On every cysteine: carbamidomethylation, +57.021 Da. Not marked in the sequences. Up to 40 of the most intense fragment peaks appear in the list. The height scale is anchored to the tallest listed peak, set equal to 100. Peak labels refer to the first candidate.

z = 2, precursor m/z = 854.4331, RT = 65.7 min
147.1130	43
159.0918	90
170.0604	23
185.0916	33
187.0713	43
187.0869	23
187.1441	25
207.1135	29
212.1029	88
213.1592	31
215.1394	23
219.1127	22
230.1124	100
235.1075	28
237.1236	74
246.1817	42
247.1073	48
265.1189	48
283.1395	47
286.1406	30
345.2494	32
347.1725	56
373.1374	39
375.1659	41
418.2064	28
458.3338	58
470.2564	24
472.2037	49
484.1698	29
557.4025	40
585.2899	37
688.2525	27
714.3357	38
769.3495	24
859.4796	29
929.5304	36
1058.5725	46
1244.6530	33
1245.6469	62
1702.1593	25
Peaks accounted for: y1 at 147.1130; y2 at 246.1817; y3 at 345.2494; y4 at 458.3338; y5 at 557.4025; y9 at 929.5304; y10 at 1058.5725; y11 at 1244.6530; b3 at 230.1124; b3-H2O at 212.1029; b4-H2O at 375.1659; internal-GEV at 286.1406; internal-EDAG at 373.1374; imm(W) at 159.0918
Proposed sequence: GATYAWEDAGEVLVVK, secure, 99%
Elemental formula: C78H118N18O25 | Precursor error: +0.1 ppm | Matched intensity: 44% | Specificity: one end was not made by the enzyme

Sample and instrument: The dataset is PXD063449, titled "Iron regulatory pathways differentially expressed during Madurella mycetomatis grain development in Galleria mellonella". The specimen is from Madurella mycetomatis. Recorded for this sample: strain: MM55; material: mycelia; treatment: iron limitation; time: 7 days; medium: iron-deplete yeast nitrogen base with glucose and glutamine, pH 6.5; extract: SDS lysate, FASP tryptic digest. Digest: trypsin. Peptides were fragmented with HCD and the spectra were recorded on Q Exactive.